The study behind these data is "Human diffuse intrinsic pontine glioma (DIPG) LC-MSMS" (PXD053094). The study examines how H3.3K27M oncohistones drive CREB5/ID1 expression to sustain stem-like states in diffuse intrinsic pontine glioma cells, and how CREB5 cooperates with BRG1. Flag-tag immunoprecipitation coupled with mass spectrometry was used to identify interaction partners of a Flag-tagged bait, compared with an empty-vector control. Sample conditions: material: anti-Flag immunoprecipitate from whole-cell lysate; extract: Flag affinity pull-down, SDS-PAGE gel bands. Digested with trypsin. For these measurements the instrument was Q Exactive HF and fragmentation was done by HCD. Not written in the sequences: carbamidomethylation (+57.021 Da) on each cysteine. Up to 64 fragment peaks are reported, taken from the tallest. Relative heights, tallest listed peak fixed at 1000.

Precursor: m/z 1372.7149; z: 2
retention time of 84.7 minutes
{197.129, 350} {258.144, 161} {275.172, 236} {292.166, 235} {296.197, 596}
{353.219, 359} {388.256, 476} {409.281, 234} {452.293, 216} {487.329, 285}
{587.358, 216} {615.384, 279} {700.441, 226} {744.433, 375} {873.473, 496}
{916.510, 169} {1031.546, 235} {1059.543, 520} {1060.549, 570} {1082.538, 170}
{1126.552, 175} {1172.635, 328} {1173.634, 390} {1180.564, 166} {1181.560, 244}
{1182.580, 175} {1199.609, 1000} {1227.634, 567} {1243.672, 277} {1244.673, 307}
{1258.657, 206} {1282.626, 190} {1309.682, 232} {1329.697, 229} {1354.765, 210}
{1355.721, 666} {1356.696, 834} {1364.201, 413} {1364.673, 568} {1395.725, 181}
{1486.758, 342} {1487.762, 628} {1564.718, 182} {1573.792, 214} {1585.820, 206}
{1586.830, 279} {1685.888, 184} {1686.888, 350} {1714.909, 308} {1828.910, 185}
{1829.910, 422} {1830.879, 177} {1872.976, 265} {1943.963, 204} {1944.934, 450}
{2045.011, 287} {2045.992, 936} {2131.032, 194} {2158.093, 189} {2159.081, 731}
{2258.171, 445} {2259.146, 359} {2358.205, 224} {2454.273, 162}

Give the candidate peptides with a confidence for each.
YKPVVLTDDQVDQALWEEQVLQK
Confidence in the match: confident, 99%

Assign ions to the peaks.
258.144 → y2-NH3
275.172 → y2
292.166 → b2
296.197 → internal PVV
388.256 → y3
409.281 → internal PVVL
487.329 → y4
587.358 → b5
615.384 → y5
700.441 → b6
744.433 → y6
873.473 → y7
916.510 → b8
1031.546 → b9
1059.543 → y8
1060.549 → y8 13C
1172.635 → y9
1173.634 → y9 13C
1243.672 → y10
1244.673 → y10 13C
1258.657 → b11
1364.201 → precursor-NH3(2+)
1486.758 → y12
1585.820 → y13
1586.830 → y13 13C
1685.888 → b15
1686.888 → b15 13C
1828.910 → y15
1943.963 → y16
2045.011 → y17
2158.093 → y18

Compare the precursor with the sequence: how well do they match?
The calculated m/z is 1372.7107, so the error is +3.1 ppm.

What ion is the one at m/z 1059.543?
The annotation at m/z 1059.543 is y8, which stands for the last 8 residues (WEEQVLQK), charge 1+.

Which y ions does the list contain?
y2, y3, y4, y5, y6, y7, y8, y9, y10, y12, y13, y15, y16, y17 and y18.